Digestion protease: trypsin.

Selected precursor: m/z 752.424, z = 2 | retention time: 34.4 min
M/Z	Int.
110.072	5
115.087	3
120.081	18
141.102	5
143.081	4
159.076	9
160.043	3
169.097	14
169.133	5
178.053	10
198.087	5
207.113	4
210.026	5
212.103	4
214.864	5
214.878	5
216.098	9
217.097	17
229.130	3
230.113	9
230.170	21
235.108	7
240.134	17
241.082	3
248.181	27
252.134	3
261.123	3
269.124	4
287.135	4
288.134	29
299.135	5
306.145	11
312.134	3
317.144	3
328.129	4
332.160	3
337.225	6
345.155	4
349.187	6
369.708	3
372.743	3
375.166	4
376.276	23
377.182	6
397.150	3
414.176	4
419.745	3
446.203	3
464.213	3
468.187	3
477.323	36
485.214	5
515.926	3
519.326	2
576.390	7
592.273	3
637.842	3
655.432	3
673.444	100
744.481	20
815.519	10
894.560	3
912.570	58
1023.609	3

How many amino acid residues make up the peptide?
Length: 13 residues.

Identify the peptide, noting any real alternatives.
FSAASQPAAPVTK[TMT6plex], probability 0.99

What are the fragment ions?
y4 673.444 | y7 912.570 | y2 477.323 | b3-H2O 288.134 | y1 376.276 | intact tag 230.170 | y5 744.481 | Imm-F 120.081 | internal-PAA 240.134 | b2-H2O 217.097 | internal-PA 169.097 | b3 306.145 | y6 815.519 | internal-SAA 230.113 | internal-SQ 216.098 | internal-SA 159.076 | y3 576.390 | b2 235.108 | b4 377.182 | a4 349.187 | internal-PA-CO 141.102 | internal-SQ-H2O 198.087 | a2 207.113 | internal-ASQ 287.135 | internal-AA 143.081 | internal-ASQ-H2O 269.124 | internal-SAA-H2O 212.103 | internal-AA-CO 115.087 | y4-H2O 655.432 | y7-H2O 894.560 | internal-SAAS 317.144 | b5 464.213 | b6 592.273 | y8-NH3 1023.609 | b5-H2O 446.203

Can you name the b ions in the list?
b2, b3, b4, b5 and b6.